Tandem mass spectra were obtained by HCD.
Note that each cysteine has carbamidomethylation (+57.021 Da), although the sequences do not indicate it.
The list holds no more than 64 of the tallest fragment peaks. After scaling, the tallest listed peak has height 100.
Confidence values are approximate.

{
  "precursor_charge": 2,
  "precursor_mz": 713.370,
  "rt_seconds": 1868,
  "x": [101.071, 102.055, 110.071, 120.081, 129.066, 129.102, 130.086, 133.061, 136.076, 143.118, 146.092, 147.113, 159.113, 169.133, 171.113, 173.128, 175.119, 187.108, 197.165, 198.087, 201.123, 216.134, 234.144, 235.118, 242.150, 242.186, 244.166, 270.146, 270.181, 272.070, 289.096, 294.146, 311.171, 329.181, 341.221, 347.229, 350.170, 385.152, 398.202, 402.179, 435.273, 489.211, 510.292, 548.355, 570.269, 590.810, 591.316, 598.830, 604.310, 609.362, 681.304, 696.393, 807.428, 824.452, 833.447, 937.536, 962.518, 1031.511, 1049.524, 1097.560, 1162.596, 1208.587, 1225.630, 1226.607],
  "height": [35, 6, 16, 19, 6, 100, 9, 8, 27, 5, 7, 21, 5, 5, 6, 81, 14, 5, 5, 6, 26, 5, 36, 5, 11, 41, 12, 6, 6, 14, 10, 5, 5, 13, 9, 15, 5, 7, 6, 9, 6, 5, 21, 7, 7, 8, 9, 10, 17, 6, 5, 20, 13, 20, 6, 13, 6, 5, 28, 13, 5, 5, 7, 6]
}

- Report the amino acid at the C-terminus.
  Lysine, i.e. K.

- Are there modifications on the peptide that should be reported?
  No modification to report.

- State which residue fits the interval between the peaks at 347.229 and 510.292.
  Difference 163.063, in line with tyrosine (Y) (residue mass 163.063).

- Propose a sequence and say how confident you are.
  SIQCIQSVYISK, 0.90

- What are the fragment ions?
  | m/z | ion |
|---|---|
| 101.071 | imm(Q) |
| 129.102 | y1-18 |
| 130.086 | y1-17 |
| 136.076 | imm(Y) |
| 147.113 | y1 |
| 159.113 | internal-SV-28 |
| 173.128 | a2 |
| 187.108 | internal-SV |
| 201.123 | b2 |
| 216.134 | y2-18 |
| 234.144 | y2 |
| 242.150 | internal-IQ |
| 289.096 | internal-QC |
| 311.171 | b3-18 |
| 329.181 | b3 |
| 347.229 | y3 |
| 350.170 | internal-SVY |
| 402.179 | internal-IQC |
| 489.211 | b4 |
| 510.292 | y4 |
| 604.310 | y10-18(2+) |
| 609.362 | y5 |
| 696.393 | y6 |
| 807.428 | y7-17 |
| 824.452 | y7 |
| 937.536 | y8 |
| 1097.560 | y9 |
| 1208.587 | y10-17 |
| 1225.630 | y10 |

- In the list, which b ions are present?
  b2, b3 and b4.

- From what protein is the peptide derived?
  X-ray repair cross-complementing protein 6 (XRCC6, P12956), residues 63 to 74.

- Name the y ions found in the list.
  y1, y2, y3, y4, y5, y6, y7, y8, y9 and y10.

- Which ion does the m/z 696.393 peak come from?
  That peak, m/z 696.393, is y6: the last 6 residues (SVYISK), charge 1+.